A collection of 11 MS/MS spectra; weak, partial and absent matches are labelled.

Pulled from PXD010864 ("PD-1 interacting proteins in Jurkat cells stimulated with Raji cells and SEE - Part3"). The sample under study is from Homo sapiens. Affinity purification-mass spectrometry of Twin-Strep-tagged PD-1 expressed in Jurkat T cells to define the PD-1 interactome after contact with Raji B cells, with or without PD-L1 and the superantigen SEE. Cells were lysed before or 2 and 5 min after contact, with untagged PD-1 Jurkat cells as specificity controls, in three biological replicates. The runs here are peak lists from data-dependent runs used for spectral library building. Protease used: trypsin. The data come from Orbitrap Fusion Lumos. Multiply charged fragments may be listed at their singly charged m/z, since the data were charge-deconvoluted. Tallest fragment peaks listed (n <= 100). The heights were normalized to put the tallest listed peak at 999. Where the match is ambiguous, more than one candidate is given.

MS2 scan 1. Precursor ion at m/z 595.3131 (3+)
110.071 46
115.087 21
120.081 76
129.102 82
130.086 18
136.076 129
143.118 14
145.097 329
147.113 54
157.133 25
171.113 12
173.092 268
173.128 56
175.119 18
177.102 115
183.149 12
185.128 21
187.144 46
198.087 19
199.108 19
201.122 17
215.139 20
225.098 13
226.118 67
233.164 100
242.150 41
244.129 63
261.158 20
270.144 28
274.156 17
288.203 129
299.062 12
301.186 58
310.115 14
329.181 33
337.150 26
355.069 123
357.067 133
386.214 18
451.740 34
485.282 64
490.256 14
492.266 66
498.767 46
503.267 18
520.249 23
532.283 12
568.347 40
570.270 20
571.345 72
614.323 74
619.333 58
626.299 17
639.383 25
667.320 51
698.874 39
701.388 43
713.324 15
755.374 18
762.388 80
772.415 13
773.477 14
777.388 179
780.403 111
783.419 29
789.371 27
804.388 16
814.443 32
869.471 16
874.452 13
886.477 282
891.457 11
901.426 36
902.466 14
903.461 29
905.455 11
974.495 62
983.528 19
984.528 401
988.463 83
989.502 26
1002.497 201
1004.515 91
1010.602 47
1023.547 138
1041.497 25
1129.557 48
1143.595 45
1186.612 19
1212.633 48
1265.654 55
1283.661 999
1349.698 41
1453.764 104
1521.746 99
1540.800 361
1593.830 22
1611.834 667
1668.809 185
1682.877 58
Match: TAASGIPYHSEVPVS[Formyl]LK, 0.85
Formula: C80H126N20O26; Calculated mass: 1782.9152 Da; Mass error: +1.3 ppm
Peak identities: {"110.071": "immonium H", "129.102": "y1-18", "130.086": "y1-17", "136.076": "immonium Y", "143.118": "internal GI-28", "145.097": "a2", "147.113": "y1", "171.113": "internal GI", "173.092": "b2", "225.098": "internal HS", "226.118": "b3-18", "244.129": "b3", "329.181": "internal ASGI", "503.267": "y9-18^2", "571.345": "y5", "698.874": "y12^2", "713.324": "internal PYHSEV", "762.388": "y14-17^2", "1023.547": "y9", "1186.612": "y10", "1265.654": "y11-18", "1283.661": "y11", "1453.764": "y13", "1540.800": "y14", "1593.830": "y15-18", "1611.834": "y15", "1682.877": "y16"}

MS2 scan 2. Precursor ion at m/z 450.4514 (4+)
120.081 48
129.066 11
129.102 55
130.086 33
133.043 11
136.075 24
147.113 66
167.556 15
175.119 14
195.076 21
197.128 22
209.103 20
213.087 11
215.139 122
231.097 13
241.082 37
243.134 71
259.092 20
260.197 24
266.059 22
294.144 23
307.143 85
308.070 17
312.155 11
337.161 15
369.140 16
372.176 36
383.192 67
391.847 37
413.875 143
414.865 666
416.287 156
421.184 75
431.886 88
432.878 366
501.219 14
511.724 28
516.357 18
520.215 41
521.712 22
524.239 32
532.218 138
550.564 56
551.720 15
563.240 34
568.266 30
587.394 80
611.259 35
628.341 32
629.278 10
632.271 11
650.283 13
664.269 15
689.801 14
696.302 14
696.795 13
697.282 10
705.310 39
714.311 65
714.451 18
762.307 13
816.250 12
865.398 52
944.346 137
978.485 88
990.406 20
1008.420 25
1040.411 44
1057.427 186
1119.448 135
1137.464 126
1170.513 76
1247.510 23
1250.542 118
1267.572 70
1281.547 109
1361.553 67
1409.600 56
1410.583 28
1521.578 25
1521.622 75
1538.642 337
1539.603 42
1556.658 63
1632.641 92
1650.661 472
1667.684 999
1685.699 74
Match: LEEEQIILEDQNC[Carbamidomethyl]K with a calcium ion in place of two protons (+37.947 Da); the site is not settled, 0.90
Peak identities: {"129.102": "y1-18", "130.086": "y1-17", "133.043": "immonium C(cam)", "147.113": "y1", "215.139": "a2", "231.097": "internal EE-28", "241.082": "internal EE-18", "243.134": "b2", "259.092": "internal EE", "307.143": "y2", "372.176": "b3", "421.184": "y3", "501.219": "b4", "520.215": "y8-18^2", "532.218": "y4-17", "629.278": "b5", "664.269": "y5", "705.310": "y11-18^2", "714.311": "y11^2", "944.346": "y7", "1040.411": "y8-17", "1057.427": "y8", "1170.513": "y9", "1250.542": "b10", "1281.547": "y10-17", "1409.600": "y11-18", "1410.583": "y11-17", "1538.642": "y12-18", "1556.658": "y12", "1667.684": "y13-18", "1685.699": "y13"}

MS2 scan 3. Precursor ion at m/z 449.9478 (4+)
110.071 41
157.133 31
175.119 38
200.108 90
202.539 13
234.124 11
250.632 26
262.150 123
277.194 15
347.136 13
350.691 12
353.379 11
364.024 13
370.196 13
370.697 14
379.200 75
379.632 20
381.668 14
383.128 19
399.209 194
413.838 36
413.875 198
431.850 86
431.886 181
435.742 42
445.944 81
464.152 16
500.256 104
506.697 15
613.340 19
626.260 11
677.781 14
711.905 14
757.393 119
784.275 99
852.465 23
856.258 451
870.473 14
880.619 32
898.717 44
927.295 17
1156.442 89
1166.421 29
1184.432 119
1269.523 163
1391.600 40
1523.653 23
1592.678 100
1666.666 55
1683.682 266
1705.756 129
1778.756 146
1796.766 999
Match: IC[Carbamidomethyl]DQWDALGSLTHSR with a calcium ion in place of two protons (+37.947 Da) (unlocalised), 0.90
Peak identities: {"110.071": "immonium H", "175.119": "y1", "200.108": "y3^2", "250.632": "y4^2", "262.150": "y2", "350.691": "y6^2", "370.196": "y7-18^2", "379.200": "y7^2", "381.668": "y13^4", "399.209": "y3", "435.742": "y8^2", "500.256": "y4", "613.340": "y5", "757.393": "y7", "852.465": "y8-18", "856.258": "b6", "870.473": "y8", "927.295": "b7", "1156.442": "a10", "1166.421": "b10-18", "1184.432": "b10", "1523.653": "y13", "1666.666": "y14-17", "1683.682": "y14", "1796.766": "p"}

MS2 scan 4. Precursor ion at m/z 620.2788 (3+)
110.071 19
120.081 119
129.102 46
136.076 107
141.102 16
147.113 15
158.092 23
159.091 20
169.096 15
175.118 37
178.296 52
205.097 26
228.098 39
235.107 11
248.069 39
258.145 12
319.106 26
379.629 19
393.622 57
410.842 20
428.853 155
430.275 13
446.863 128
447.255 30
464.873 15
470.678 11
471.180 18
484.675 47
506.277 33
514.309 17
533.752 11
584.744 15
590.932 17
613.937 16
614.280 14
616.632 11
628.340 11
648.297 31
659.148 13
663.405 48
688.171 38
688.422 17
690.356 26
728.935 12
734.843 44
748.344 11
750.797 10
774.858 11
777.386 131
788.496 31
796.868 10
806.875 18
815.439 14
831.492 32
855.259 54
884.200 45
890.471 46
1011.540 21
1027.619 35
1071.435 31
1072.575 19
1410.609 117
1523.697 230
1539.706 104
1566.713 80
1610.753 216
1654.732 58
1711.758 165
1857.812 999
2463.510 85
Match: FGMLDATDGPGTEDAALR and a sodium ion in place of a proton (+21.982 Da), position not fixed by the fragments, 0.40
Peak identities: {"120.081": "immonium F", "158.092": "y1-17", "175.118": "y1", "205.097": "b2", "430.275": "y4", "614.280": "p-18^3", "648.297": "y13^2", "1410.609": "y14", "1523.697": "y15", "1654.732": "y16", "1711.758": "y17"}

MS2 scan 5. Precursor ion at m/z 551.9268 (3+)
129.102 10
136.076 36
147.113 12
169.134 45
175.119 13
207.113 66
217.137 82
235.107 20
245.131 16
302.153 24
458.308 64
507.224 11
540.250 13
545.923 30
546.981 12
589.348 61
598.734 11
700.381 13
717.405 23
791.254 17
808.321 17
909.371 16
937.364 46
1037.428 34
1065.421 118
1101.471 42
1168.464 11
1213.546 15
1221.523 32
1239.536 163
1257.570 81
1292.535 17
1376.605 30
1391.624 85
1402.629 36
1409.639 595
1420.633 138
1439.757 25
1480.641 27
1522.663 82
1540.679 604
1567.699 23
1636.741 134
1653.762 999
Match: IMGIPEEEQMGLLR with a calcium ion in place of two protons (+37.947 Da); the site is not settled, 0.90
Peak identities: {"175.119": "y1", "217.137": "a2", "245.131": "b2", "302.153": "b3", "458.308": "y4", "507.224": "y8^2", "545.923": "p-18^3", "589.348": "y5", "700.381": "y6-17", "717.405": "y6", "808.321": "b7", "909.371": "a8", "937.364": "b8", "1037.428": "a9", "1065.421": "b9", "1221.523": "y10-18", "1239.536": "y10", "1391.624": "y12-18", "1409.639": "y12", "1522.663": "y13-18", "1540.679": "y13", "1653.762": "p"}

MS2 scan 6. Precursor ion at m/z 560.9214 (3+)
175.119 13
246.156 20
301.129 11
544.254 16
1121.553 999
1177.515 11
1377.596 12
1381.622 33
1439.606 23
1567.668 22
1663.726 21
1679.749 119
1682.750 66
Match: IQVLQQQADDAEER with a calcium ion in place of two protons (+37.947 Da); the site is not settled, 0.40
Peak identities: {"175.119": "y1", "301.129": "y5-18^2", "1177.515": "b10", "1377.596": "b12", "1439.606": "y12", "1567.668": "y13"}

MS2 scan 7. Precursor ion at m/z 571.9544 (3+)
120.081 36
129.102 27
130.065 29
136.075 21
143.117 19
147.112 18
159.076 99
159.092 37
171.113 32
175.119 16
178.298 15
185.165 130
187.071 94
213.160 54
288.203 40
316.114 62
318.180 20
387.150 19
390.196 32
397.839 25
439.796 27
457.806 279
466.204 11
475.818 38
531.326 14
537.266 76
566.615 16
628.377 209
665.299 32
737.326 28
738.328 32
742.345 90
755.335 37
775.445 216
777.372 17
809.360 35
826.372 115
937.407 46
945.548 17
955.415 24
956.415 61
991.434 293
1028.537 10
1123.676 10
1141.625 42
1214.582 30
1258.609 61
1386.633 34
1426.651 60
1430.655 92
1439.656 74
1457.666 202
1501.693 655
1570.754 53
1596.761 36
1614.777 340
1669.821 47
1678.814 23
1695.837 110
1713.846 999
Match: none found

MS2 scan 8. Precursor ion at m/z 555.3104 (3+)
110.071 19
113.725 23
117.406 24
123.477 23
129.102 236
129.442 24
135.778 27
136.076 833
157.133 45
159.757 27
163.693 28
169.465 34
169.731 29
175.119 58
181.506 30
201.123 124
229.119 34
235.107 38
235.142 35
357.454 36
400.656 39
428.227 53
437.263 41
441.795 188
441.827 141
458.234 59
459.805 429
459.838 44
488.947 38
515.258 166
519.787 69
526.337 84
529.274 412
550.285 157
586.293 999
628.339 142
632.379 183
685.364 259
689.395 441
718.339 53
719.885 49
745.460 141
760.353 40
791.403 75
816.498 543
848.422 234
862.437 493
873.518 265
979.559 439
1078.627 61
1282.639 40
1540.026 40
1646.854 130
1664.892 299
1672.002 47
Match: KVIQYLAYVASSH[Carbamidomethyl]K, 0.70
Peak identities: {"110.071": "immonium H", "129.102": "y1-18", "136.076": "immonium Y", "235.107": "internal AY", "428.227": "y3", "515.258": "y4", "586.293": "y5", "632.379": "b5", "685.364": "y6", "745.460": "b6", "816.498": "b7", "848.422": "y7", "979.559": "b8", "1078.627": "b9"}

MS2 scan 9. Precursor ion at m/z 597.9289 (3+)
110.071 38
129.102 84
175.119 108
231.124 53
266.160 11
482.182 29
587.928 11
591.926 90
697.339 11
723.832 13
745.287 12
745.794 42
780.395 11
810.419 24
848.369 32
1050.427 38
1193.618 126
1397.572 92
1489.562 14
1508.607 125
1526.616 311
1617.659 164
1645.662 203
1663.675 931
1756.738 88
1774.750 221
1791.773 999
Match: KHEAFESDLAAHQDR with a calcium ion in place of two protons (+37.947 Da) (unlocalised), 0.90
Peak identities: {"110.071": "immonium H", "175.119": "y1", "266.160": "b2", "591.926": "p-18^3", "697.339": "y6", "810.419": "y7", "1050.427": "y9", "1397.572": "y12", "1508.607": "y13-18", "1526.616": "y13", "1617.659": "b14", "1645.662": "y14-18", "1663.675": "y14", "1791.773": "p"}

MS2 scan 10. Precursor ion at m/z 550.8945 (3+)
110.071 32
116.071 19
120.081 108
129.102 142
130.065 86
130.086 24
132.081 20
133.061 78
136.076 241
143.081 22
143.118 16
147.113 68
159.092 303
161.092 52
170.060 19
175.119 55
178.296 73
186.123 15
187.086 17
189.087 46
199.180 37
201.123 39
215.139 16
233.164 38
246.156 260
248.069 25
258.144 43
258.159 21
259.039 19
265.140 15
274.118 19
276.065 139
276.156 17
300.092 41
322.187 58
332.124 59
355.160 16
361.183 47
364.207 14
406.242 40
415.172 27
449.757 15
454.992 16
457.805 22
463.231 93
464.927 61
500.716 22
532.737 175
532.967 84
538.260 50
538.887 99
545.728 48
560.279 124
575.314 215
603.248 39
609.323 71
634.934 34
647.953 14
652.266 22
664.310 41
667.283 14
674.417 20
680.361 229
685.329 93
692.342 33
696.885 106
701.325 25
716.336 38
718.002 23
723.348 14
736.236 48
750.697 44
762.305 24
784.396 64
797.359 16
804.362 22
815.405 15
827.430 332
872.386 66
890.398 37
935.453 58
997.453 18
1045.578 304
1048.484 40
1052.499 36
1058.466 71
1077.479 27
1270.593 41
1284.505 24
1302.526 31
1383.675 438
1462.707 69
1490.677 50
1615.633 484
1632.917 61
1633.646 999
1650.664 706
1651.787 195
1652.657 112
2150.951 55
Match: QGYPDHMVFSEFR with a calcium ion in place of two protons (+37.947 Da) (unlocalised), 0.40
Peak identities: {"110.071": "immonium H", "120.081": "immonium F", "136.076": "immonium Y", "175.119": "y1", "322.187": "y2", "332.124": "b3-17", "538.260": "y4", "685.329": "y5", "736.236": "b6", "784.396": "y6", "1052.499": "y8", "1284.505": "y10-18", "1302.526": "y10", "1650.664": "p"}

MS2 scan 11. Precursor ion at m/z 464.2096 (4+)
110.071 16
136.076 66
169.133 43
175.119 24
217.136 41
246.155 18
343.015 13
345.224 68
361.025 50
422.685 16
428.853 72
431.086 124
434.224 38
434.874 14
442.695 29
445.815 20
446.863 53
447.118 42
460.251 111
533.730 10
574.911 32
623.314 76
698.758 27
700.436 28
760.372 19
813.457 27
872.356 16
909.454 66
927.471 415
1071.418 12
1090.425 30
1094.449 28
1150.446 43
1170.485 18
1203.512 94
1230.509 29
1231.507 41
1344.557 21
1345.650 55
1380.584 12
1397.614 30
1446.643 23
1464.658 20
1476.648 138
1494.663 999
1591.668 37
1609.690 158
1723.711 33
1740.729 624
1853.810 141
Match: IMDPNIVGSEHYDVAR with a calcium ion in place of two protons (+37.947 Da); the site is not settled, 0.90
Peak identities: {"110.071": "immonium H", "136.076": "immonium Y", "175.119": "y1", "217.136": "a2", "246.155": "y2", "345.224": "y3", "460.251": "y4", "623.314": "y5", "760.372": "y6", "909.454": "b9-18", "1071.418": "y9", "1094.449": "b10", "1170.485": "y10", "1203.512": "a11", "1231.507": "b11", "1380.584": "y12-17", "1397.614": "y12", "1476.648": "y13-18", "1494.663": "y13", "1609.690": "y14", "1723.711": "y15-17", "1740.729": "y15", "1853.810": "p"}